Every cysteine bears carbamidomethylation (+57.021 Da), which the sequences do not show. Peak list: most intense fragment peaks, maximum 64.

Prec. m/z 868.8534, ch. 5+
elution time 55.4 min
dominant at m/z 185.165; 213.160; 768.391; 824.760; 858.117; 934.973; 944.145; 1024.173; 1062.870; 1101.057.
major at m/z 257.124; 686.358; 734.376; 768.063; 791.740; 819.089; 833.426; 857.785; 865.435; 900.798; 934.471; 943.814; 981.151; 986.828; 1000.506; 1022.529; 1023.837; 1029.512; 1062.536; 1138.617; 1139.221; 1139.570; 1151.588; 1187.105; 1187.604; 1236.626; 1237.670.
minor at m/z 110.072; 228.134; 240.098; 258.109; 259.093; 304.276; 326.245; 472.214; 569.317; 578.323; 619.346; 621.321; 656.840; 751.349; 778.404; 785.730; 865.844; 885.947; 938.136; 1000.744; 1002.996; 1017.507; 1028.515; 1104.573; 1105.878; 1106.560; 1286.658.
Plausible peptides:
* EDVKIVIKTEVQEEEVVATPVHPTDLEAHGTLFGPGQATR 90%
PTMs: none
Formula: C191H307N51O64
Calculated mass: 4339.2336 Da
Error: -0.7 ppm
Matched intensity: 71%
Backbone bonds with an ion: 19 of 39
From protein: Zinc finger protein 746 (ZNF746, Q6NUN9)
Position in protein: 279-318
Species: Homo sapiens
Neutral mass: 4339.231 Da
Order not shown by the fragments: E1-K8, T9-E10, P20-V21, T24-E27, G30-L32, G34-R40
Fragment ions: 686.36 = y7, 833.43 = y8 +F, 1104.57 = y11 +GTL, 621.32 = y12^2+ +H, 656.84 = y13^2+ +A, 885.95 = y17^2+, 934.47 = y18^2+ +P, 1003.00 = y19^2+ +H, 1101.06 = y21^2+ +PV, 734.38 = y21^3+, 1151.59 = y22^2+ +T, 768.06 = y22^3+, 1187.11 = y23^2+ +A, 791.74 = y23^3+, 1236.63 = y24^2+ +V, 824.76 = y24^3+, 857.79 = y25^3+ +V, 900.80 = y26^3+ +E, 943.81 = y27^3+ +E, 986.83 = y28^3+ +E, 1029.51 = y29^3+ +Q, 1062.54 = y30^3+ +V, 1139.22 = y32^3+ +TE, 185.17 = int. IV-CO, 213.16 = int. IV, 228.13 = int. VQ, 240.10 = int. QE-H2O, 257.12 = int. GQA, 258.11 = int. QE, 259.09 = int. EE, 326.25 = int. IVI, 110.07 = imm H, 768.39 = y22^3+ isotope, 858.12 = y25^3+ isotope, 934.97 = y18^2+ isotope, 944.15 = y27^3+ isotope, 1062.87 = y30^3+ isotope, 1187.60 = y23^2+ isotope

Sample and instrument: Sample species: Homo sapiens. Sample conditions: strain: U2OS; material: cells; method: Q Exactive HF; fraction: F4. For these spectra the fragmentation method was HCD.